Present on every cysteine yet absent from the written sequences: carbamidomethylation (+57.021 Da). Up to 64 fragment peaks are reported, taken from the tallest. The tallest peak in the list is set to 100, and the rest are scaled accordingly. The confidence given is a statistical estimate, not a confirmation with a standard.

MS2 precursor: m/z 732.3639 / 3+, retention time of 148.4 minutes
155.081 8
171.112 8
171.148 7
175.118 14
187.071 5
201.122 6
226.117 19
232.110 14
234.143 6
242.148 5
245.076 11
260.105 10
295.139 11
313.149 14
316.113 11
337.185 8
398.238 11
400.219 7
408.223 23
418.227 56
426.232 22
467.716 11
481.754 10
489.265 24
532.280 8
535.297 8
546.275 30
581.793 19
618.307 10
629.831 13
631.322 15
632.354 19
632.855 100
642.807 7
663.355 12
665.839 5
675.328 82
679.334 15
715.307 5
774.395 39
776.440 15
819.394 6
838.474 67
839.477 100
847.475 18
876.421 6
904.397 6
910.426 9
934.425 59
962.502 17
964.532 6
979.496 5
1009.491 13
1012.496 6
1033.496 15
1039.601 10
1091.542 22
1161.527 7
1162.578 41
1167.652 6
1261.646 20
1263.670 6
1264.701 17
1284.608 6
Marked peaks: 234.143 = y2; 418.227 = y4; 489.265 = y5; 618.307 = y6; 675.328 = y7; 774.395 = y8; 934.425 = y9; 467.716 = y9^2; 1033.496 = y10; 535.297 = b5; 663.355 = b6; 776.440 = b7; 847.475 = b8; 962.502 = b9; 481.754 = b9^2; 1091.542 = b10; 546.275 = b10^2; 1162.578 = b11; 581.793 = b11^2; 1261.646 = b12; 631.322 = b12^2; 400.219 = y4-H2O; 171.112 = internal-AV; 187.071 = internal-AD; 232.110 = internal-VC-CO; 242.148 = internal-QL; 245.076 = internal-DE; 260.105 = internal-VC; 316.113 = internal-ADE
Possible peptides:
* NALHVQLADEAVCVGEAPSSK (99%)
Elemental formula: C92H151N27O33S
Calculated mass: 2194.0688 Da
Matched intensity: 50%
Precursor neutral mass: 2194.070 Da

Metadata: The sample: organism: Synechococcus; treatment: cyanophage infection. The proteins were cleaved with trypsin. The fragmentation method was HCD, and the measurements were made on Q Exactive.